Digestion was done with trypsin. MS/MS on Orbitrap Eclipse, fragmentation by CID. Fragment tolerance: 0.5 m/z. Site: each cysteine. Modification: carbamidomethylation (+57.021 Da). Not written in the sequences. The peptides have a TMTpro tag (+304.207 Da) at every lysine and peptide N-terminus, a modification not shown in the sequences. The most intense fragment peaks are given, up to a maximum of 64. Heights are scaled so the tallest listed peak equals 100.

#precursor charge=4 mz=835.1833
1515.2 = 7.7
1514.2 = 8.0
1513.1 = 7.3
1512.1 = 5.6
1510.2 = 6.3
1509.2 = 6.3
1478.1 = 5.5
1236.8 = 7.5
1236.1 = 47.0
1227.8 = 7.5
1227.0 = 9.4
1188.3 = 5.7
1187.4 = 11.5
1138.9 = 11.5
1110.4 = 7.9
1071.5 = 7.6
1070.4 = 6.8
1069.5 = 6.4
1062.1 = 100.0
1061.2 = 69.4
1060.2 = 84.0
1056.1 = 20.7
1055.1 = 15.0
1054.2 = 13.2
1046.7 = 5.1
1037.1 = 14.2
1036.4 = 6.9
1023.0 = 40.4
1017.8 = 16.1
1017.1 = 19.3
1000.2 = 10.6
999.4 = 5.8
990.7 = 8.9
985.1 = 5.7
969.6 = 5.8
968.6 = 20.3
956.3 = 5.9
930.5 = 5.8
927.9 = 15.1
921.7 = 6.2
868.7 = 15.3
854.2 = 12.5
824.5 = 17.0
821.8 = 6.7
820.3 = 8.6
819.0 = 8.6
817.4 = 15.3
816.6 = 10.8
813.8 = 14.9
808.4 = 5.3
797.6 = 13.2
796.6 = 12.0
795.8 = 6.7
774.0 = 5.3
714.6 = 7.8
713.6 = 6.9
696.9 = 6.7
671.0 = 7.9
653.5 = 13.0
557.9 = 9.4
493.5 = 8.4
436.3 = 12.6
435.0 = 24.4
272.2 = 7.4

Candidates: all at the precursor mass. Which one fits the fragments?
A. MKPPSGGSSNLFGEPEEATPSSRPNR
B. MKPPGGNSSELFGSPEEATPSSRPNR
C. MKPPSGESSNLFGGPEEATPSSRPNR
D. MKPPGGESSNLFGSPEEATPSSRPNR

(D)
Matching b and y ions: 16 for A, 23 for B, 17 for C and 25 for D.

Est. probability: 99%
Peak labels:
m/z 435.0: b2²⁺
m/z 968.6: y9-NH3 or y25³⁺
m/z 1017.1: y19²⁺
m/z 824.5: y24³⁺
m/z 868.7: b2
m/z 927.9: b12²⁺
m/z 797.6: b10²⁺
m/z 653.5: b7²⁺
m/z 436.3: b1
m/z 854.2: b11²⁺
m/z 796.6: y7-NH3
m/z 1187.4: y23²⁺
m/z 1138.9: y22²⁺
m/z 816.6: y15²⁺
m/z 557.9: y10²⁺
m/z 990.7: b14-H2O²⁺
m/z 493.5: y9²⁺
m/z 1110.4: y21²⁺
m/z 671.0: y12²⁺
m/z 714.6: y13²⁺
m/z 696.9: b8²⁺
m/z 956.3: b13²⁺